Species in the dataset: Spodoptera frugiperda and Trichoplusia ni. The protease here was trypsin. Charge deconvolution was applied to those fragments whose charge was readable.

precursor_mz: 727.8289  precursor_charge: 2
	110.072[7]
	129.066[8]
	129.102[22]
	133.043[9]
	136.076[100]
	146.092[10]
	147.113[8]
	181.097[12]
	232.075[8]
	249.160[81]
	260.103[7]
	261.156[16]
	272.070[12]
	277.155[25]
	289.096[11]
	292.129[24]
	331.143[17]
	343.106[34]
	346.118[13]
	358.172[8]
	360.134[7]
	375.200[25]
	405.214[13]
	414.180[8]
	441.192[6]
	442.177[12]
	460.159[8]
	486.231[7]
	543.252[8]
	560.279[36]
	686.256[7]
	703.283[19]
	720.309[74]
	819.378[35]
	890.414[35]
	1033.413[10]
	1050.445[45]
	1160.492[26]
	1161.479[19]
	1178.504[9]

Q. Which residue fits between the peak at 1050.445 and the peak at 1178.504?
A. Delta = 128.059; match: glutamine (Q) (residue mass 128.059).

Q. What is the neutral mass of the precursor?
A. The calculation (m/z − 1.00728) × 2 returns 1453.643 Da.

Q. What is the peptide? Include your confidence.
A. LYQC(+57.02)AVC(+57.02)GQNNK (very high)

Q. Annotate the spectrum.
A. 129.102 [y1-H2O], 133.043 [Imm-C(cam)], 136.076 [Imm-Y], 147.113 [y1], 232.075 [int(C(+57.02)A)], 249.160 [a2], 261.156 [y2], 277.155 [b2], 289.096 [int(QC(+57.02))], 292.129 [int(YQ)], 331.143 [int(C(+57.02)AV)], 346.118 [int(C(+57.02)GQ)], 358.172 [y3-NH3], 360.134 [int(QC(+57.02)A)], 375.200 [y3], 405.214 [b3], 460.159 [int(C(+57.02)GQN)], 486.231 [y4-NH3], 543.252 [y5-NH3], 560.279 [y5], 703.283 [y6-NH3], 720.309 [y6], 819.378 [y7], 890.414 [y8], 1033.413 [y9-NH3], 1050.445 [y9], 1161.479 [y10-NH3], 1178.504 [y10]

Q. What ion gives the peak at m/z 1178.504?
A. You are looking at y10 at m/z 1178.504, which corresponds to the last 10 residues (QCAVCGQNNK), charge 1+.

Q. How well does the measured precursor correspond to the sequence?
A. The error is -0.7 ppm relative to the theoretical m/z of 727.8294.

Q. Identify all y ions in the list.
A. y1, y2, y3, y5, y6, y7, y8, y9 and y10.

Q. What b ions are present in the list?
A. b2 and b3.